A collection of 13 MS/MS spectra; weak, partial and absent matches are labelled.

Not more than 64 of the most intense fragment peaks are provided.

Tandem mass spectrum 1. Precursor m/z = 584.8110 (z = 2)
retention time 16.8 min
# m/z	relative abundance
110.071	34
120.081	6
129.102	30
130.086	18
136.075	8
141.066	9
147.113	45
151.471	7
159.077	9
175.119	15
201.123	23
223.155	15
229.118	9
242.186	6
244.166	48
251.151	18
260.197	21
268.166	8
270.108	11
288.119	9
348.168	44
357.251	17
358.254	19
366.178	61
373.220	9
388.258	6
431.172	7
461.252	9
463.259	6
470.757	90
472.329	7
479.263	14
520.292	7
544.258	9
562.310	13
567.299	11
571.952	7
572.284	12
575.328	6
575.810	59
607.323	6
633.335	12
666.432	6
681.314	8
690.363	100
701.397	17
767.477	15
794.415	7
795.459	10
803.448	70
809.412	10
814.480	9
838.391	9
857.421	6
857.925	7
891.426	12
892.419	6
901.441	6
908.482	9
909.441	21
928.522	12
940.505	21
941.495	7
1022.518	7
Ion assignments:
y1 +K	147.113
y2 +L	260.197
y4 +GA	388.258
y5 +C(pam)	562.310
y6 +A	633.335
y7 +G	690.363
y8 +L	803.448
y9 +H	940.505
y9 2+	470.757
y10 2+ +V	520.292
b2 +EV	229.118
b3 +H	366.178
b4 +L	479.263
b6 +GA	607.323
b8 +C(pam)G	838.391
b9 +A	909.441
b10 +L	1022.518
y1-H2O	129.102
y1-NH3	130.086
y2-H2O	242.186
b3-H2O	348.168
b4-H2O	461.252
b9-H2O	891.426
a2	201.123
prec-H2O 2+	575.810
internal HL-CO	223.155
internal HL	251.151
Imm-H	110.071
Proposed peptide: EVHLGAC(pam)GALK (confidence 90%)
Modified residues: propionamide on C7 | Calculated mass: 1167.6070 Da | Species: Homo sapiens

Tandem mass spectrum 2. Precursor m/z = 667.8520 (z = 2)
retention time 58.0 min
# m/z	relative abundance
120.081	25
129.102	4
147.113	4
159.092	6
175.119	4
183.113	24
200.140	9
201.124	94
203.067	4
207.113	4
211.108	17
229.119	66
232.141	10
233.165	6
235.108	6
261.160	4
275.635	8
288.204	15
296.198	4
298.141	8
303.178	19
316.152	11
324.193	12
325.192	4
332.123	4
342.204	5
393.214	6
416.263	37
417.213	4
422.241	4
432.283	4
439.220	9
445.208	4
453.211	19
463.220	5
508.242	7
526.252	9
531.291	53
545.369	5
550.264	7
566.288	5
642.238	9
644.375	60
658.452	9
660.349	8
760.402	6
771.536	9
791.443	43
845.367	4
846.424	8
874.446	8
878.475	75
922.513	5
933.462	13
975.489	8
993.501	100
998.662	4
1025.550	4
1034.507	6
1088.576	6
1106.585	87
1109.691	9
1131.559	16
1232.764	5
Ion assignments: no ion series assigned
Proposed peptide: no reliable match

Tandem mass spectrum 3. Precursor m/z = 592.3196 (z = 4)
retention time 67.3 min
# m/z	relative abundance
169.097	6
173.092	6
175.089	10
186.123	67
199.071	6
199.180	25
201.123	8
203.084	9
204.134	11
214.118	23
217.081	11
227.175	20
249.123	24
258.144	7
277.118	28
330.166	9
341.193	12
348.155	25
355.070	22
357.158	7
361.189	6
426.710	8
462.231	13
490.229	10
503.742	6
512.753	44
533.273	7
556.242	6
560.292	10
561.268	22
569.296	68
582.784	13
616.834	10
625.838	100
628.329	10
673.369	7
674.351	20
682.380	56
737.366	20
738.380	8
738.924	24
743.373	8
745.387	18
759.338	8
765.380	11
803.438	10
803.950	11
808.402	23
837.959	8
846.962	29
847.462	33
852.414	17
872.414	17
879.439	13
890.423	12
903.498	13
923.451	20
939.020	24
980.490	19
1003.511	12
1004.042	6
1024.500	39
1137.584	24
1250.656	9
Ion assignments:
y2 +GK	204.134
y3 +H	341.193
y5 +C(pam)L	628.329
y6 +H	765.380
y7 +S	852.414
y7 2+	426.710
y8 +A	923.451
y8 2+	462.231
y9 +T	1024.500
y9 2+	512.753
y10 +L	1137.584
y10 2+	569.296
y11 +I	1250.656
y11 2+	625.838
y12 2+ +I	682.380
y13 2+ +L	738.924
y14 2+ +E	803.438
y15 2+ +S	846.962
y16 2+ +L	903.498
y17 2+ +A	939.020
b2 +NV	214.118
b3 +F	361.189
b4 +E	490.229
b5 +A	561.268
b6 +L	674.351
b8 +SE	890.423
b9 +L	1003.511
y9-H2O 2+	503.742
y10-H2O 2+	560.292
y11-H2O 2+	616.834
y12-H2O 2+	673.369
y15-H2O 2+	837.959
b7-H2O	743.373
b8-H2O	872.414
a2	186.123
a5	533.273
internal TA	173.092
internal SE-H2O	199.071
internal LI-CO	199.180
internal LS	201.123
internal SE	217.081
internal LI	227.175
internal FE-CO	249.123
internal FE	277.118
internal LSE	330.166
internal FEA	348.155
y15 2+ 13C	847.462
Proposed peptide: NVFEALSELIILTASHC(pam)LHGK (confidence 75%)

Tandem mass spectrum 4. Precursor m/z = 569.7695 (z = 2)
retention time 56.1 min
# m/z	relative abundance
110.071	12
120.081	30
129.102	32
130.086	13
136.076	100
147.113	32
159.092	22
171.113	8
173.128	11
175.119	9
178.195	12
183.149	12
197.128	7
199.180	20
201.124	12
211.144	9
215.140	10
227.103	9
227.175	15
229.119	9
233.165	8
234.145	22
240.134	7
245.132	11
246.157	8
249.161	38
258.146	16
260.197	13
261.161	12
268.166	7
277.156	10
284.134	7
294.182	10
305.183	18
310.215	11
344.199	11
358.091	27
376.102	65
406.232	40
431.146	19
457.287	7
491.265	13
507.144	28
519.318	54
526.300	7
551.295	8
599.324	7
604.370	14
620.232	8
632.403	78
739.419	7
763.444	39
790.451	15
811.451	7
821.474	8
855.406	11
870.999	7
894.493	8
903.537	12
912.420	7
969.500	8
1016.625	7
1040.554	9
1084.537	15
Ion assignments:
y1 +K	147.113
y2 +S	234.145
y3 +A	305.183
y4 +T	406.232
y5 +L	519.318
y6 +L	632.403
y7 +M	763.444
y8 +M	894.493
b3 +C(pyrocam)TM	376.102
b4 +M	507.144
b5 +L	620.232
y1-H2O	129.102
y1-NH3	130.086
b3-H2O	358.091
Proposed peptide: C(pyrocam)TMMLLTASK (confidence 75%)

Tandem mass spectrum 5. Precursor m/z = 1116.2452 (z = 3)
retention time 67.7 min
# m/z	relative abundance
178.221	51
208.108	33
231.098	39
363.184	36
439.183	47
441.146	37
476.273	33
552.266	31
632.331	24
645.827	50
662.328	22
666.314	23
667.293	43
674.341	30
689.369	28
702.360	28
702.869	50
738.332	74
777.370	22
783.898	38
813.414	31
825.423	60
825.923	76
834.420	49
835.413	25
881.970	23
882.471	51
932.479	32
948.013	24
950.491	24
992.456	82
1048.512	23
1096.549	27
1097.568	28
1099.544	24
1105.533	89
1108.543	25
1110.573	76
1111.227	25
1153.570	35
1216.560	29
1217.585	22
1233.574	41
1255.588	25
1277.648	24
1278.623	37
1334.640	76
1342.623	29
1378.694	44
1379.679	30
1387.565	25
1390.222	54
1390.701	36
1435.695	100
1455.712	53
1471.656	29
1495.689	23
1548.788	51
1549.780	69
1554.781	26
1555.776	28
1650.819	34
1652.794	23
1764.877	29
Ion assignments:
y3 +SEK	363.184
y4 +L	476.273
y5 +E(cam)	662.328
y6 +D	777.370
y8 +TN	992.456
y9 +L	1105.533
y10 +Q	1233.574
y11 +T	1334.640
y12 +T	1435.695
y13 +L	1548.788
y15 2+ +TI	881.970
y10-NH3	1216.560
y19-NH3 2+	1108.543
b2-H2O	208.108
b4-NH3	439.183
b5-NH3	552.266
b6-H2O	666.314
b6-NH3	667.293
b7-NH3	738.332
b9-NH3	950.491
b10-H2O	1096.549
b10-NH3	1097.568
b11-H2O	1153.570
b12-H2O 2+	645.827
b13-H2O 2+	702.360
b13-NH3 2+	702.869
b14-H2O 2+	783.898
b15-H2O 2+	834.420
b17-NH3 2+	948.013
prec-NH3 3+	1110.573
internal TE	231.098
y13 13C	1549.780
Proposed peptide: QPTELDALVFGHLYTILTTQLTNDE(cam)LSEK (confidence 30%); QPTELDALVFGHLYTILTTQLTND(cam)ELSEK (confidence 5%)

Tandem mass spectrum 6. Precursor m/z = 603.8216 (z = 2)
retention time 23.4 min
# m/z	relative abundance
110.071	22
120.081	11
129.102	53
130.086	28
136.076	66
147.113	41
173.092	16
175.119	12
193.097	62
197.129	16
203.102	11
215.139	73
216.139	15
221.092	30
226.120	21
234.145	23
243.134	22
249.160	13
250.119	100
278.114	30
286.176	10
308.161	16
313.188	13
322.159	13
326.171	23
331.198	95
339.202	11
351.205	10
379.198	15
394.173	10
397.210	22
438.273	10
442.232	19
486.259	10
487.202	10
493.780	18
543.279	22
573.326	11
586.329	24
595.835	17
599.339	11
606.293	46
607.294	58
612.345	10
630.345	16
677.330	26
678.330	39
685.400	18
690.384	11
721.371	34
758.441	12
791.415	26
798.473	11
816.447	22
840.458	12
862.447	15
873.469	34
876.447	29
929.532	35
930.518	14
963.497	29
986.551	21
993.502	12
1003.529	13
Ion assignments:
y1 +K	147.113
y2 +S	234.145
y3 +P	331.198
y5 +LE(cam)	630.345
y6 +K	758.441
y7 +D	873.469
y8 +L	986.551
y8 2+	493.780
b2 +GY	221.092
b6	690.384
b7 +E(cam)	876.447
y1-H2O	129.102
y1-NH3	130.086
y3-H2O	313.188
a2	193.097
internal LE(cam)P-H2O	379.198
internal LE(cam)P	397.210
internal DKLE(cam)	543.279
Imm-Y	136.076
Proposed peptide: GYLDKLE(cam)PSK (confidence 70%)

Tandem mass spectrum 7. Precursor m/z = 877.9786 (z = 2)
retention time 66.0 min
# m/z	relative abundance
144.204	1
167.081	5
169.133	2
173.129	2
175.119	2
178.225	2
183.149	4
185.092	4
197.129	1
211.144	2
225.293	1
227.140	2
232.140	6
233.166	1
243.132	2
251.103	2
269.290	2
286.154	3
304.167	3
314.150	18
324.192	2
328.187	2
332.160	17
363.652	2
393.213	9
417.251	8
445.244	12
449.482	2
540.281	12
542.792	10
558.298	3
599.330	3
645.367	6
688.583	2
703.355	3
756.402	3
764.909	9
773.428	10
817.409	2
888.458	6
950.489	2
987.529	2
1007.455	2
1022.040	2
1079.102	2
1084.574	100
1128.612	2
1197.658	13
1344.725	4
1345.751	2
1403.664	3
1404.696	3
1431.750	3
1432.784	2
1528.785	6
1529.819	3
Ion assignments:
y1 +R	175.119
y2 +G	232.140
y7	645.367
y8 +Q	773.428
y9 +D	888.458
y10 +V	987.529
y11 +P	1084.574
y11 2+	542.792
y12 +L	1197.658
y12 2+	599.330
y13 +F	1344.725
y14 +S	1431.750
y15 2+ +P	764.909
b2 +(fo)-VV	227.140
b3 +P	324.192
b5 +SF	558.298
y8-NH3	756.402
b4-H2O	393.213
b5-H2O	540.281
internal PS-H2O	167.081
internal VP-CO	169.133
internal LP-CO	183.149
internal PS	185.092
internal VP	197.129
internal LP	211.144
internal PSF-H2O	314.150
internal PSF	332.160
internal PSFL	445.244
Proposed peptide: (fo)-VVPSFLPVDQGGSLVGR (confidence 85%)
Modified residues: formylation on the N-terminus | Calculated mass: 1753.9363 Da | Species: Homo sapiens

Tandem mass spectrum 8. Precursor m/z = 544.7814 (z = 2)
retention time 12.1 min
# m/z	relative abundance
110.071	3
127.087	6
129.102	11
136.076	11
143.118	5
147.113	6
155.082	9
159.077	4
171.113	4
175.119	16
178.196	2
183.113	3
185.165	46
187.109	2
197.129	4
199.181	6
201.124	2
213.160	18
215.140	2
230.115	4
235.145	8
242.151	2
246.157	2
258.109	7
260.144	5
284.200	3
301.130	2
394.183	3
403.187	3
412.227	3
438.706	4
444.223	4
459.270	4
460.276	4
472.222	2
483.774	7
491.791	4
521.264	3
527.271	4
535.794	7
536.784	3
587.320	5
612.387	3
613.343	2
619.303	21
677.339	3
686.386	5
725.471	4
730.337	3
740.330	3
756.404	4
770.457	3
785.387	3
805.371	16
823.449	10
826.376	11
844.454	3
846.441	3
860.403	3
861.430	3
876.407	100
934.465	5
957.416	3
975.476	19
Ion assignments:
y1 +R	175.119
y4 +NAV	459.270
y5 +C(cam)	619.303
y6 +E(cam)	805.371
y6 2+	403.187
y7 +A	876.407
y7 2+	438.706
y8 +V	975.476
b2 +IV	213.160
b3 +A	284.200
y6-H2O 2+	394.183
a2	185.165
internal VA-CO	143.118
internal VA	171.113
internal AE(cam)-CO	230.115
internal AE(cam)	258.109
Proposed peptide: IVAE(cam)C(cam)NAVR (confidence 90%)
Modified residues: carbamidomethylation on E4 and carbamidomethylation on C5 | Calculated mass: 1087.5444 Da

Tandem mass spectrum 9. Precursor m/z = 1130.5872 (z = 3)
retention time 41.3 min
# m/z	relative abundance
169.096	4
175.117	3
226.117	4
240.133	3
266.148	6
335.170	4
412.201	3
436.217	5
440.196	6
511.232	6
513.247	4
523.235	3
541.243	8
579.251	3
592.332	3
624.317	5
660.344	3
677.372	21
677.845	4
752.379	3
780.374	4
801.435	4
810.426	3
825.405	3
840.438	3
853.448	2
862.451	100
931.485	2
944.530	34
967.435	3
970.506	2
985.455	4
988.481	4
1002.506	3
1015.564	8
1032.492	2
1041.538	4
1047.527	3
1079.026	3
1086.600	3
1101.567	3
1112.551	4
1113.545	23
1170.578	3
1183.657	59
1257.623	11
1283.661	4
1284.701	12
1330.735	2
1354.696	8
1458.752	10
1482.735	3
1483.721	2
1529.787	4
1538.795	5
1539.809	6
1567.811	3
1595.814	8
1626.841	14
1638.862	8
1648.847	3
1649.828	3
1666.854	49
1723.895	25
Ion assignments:
y1 +R	175.117
y7	677.372
y10 +PAV	944.530
y11 +A	1015.564
y12 +A	1086.600
y13 +P	1183.657
y13 2+	592.332
y14 +T	1284.701
y15 +C(pam)	1458.752
y16 +A	1529.787
y17 +P	1626.841
y18 +P	1723.895
y18 2+	862.451
b3 +GAP	226.117
b11	970.506
b12 +A	1041.538
b14 +SE	1257.623
b15 2+ +P	677.845
b16 +Q	1482.735
b17 +L	1595.814
b18 +A	1666.854
y7-NH3	660.344
y18-H2O 2+	853.448
b18-H2O	1648.847
b18-NH3	1649.828
a17	1567.811
a18	1638.862
internal AP	169.096
internal PAA	240.133
internal APP	266.148
internal PPAC(pam)	440.196
internal PPAC(pam)T	541.243
Proposed peptide: GAPSPGVLGPHASEPQLAPPAC(pam)TPAAPAVPGPPGPR (confidence 90%)
Modified residues: propionamide on C22 | Calculated mass: 3388.7350 Da | Species: Homo sapiens

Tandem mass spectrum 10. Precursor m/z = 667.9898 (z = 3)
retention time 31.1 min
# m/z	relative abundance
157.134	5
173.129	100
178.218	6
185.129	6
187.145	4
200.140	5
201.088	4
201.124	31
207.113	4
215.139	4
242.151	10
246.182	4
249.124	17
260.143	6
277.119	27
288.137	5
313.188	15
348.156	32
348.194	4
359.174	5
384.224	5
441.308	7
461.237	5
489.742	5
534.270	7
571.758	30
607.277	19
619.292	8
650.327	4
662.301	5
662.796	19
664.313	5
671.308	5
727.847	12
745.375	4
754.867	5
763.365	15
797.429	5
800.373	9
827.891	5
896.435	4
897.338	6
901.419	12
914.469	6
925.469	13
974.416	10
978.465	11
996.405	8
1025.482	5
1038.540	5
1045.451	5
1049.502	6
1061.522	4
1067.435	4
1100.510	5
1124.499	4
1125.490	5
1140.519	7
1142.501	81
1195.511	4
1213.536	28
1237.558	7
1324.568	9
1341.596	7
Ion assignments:
y2 +VK	246.182
y7	974.416
y8 +A	1045.451
y9 +P	1142.501
y9 2+	571.758
y10 +A	1213.536
y10 2+	607.277
y11 +Q	1341.596
y11 2+	671.308
y13 2+ +AL	763.365
y14 2+ +E	827.891
y15 2+ +F	901.419
b2 +TV	201.124
b3 +F	348.194
b13 2+	727.847
y9-H2O	1124.499
y9-NH3	1125.490
y10-H2O	1195.511
y11-NH3	1324.568
y11-NH3 2+	662.796
y13-NH3 2+	754.867
a2	173.129
prec-NH3 3+	662.301
internal AL-CO	157.134
internal AL	185.129
internal EA	201.088
internal LQ	242.151
internal FE-CO	249.124
internal M(cam)V-CO	260.143
internal FE	277.119
internal M(cam)V	288.137
internal ALQ	313.188
internal FEA	348.156
internal ALQA	384.224
internal FEAL	461.237
Proposed peptide: TVFEALQAPAC(cam)HENM(cam)VK (confidence 30%); TVFEALQAPAC(cam)H(cam)ENMVK (confidence 25%); TVFEALQAPAC(cam)HE(cam)NMVK (confidence 15%)

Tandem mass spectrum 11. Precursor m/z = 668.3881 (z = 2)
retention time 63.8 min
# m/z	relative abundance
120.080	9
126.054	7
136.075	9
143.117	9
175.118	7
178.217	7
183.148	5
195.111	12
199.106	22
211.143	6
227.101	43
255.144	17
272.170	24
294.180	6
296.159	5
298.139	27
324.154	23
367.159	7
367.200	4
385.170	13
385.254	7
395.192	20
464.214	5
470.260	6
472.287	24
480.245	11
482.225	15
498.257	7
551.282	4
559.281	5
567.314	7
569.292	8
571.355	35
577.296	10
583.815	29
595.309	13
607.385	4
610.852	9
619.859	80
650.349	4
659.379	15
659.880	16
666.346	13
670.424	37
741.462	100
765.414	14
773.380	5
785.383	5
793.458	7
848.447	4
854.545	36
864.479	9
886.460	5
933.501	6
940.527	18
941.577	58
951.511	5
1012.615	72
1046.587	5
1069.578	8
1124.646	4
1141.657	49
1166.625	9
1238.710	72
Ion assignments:
y1 +R	175.118
y2 +P	272.170
y3 +I	385.254
y4 +S	472.287
y5 +V	571.355
y6 +V	670.424
y7 +A	741.462
y8 +I	854.545
y9 +S	941.577
y10 +A	1012.615
y11 +E	1141.657
y12 +P	1238.710
y12 2+	619.859
b2 +PP	195.111
b3 +E	324.154
b4 +A	395.192
b5 +S	482.225
b6 +I	595.309
b7 +A	666.346
b8 +V	765.414
b9 +V	864.479
b10 +S	951.511
y2-NH3	255.144
y12-H2O 2+	610.852
b5-H2O	464.214
b6-H2O	577.296
b10-H2O	933.501
b11-H2O	1046.587
a3	296.159
a4	367.200
a6	567.314
prec-H2O 2+	659.379
internal IP-CO	183.148
internal PE-CO	199.106
internal IP	211.143
internal PE	227.101
internal PEA	298.139
internal PEAS	385.170
internal PEASI	498.257
internal PEASIA	569.292
prec-H2O 2+ 13C	659.880
Proposed peptide: PPEASIAVVSIPR (confidence 99%)
Modified residues: none | Calculated mass: 1334.7558 Da | Species: Homo sapiens | Cleavage: one end was not made by the enzyme

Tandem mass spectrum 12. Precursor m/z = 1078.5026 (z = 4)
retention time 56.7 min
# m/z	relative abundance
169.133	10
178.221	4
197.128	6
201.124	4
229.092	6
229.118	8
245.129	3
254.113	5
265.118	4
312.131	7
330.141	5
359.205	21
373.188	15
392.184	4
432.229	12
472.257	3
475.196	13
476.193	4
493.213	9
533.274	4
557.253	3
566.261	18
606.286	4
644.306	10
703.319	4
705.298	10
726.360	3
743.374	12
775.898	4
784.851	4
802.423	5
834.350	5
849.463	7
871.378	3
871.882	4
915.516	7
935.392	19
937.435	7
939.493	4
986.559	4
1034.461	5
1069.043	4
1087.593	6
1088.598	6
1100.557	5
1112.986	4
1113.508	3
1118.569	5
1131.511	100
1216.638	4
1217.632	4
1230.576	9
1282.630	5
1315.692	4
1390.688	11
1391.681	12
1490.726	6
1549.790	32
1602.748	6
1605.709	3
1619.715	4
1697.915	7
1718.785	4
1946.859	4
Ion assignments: no ion series assigned
Proposed peptide: none found

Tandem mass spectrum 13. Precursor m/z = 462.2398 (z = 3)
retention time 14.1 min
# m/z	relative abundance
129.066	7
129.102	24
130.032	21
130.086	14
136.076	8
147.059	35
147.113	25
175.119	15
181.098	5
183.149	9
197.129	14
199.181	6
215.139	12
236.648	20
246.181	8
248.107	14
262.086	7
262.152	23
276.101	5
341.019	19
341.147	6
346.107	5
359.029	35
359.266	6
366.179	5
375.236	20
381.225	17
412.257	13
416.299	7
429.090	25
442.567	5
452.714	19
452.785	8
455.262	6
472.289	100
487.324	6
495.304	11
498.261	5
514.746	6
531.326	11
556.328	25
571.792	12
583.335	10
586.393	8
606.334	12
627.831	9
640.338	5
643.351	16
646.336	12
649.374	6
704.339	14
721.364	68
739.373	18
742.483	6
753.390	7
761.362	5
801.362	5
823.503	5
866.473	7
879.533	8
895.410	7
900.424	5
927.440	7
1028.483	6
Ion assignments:
y1 +R	175.119
y2 +S	262.152
y3 +I	375.236
y4 +P	472.289
y4 2+	236.648
y5 +C(pam)	646.336
y6 +D	761.362
y9 2+ +RPQ	571.792
b6	739.373
y4-NH3	455.262
b3-H2O	381.225
b5-H2O	606.334
b6-H2O	721.364
b7-H2O	895.410
a2	215.139
internal PQD	341.147
internal IRPQ	495.304
Proposed peptide: EIRPQDC(pam)PISR (confidence 90%)
Modified residues: propionamide on C7 | Calculated mass: 1383.6929 Da | Species: Homo sapiens

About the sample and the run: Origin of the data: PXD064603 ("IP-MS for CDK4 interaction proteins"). Sample: Homo sapiens. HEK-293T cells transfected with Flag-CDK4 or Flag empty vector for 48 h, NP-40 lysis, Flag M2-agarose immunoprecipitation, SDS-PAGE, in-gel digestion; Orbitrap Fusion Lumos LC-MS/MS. Recorded for this sample: strain: HEK-293T; material: cells; genotype: Flag empty vector; treatment: anti-Flag immunoprecipitation; time: 48 h after transfection; extract: Flag M2-agarose pull-down, SDS-PAGE. The proteins underwent trypsin digestion. Fragmentation by HCD; spectra measured on Orbitrap Fusion Lumos.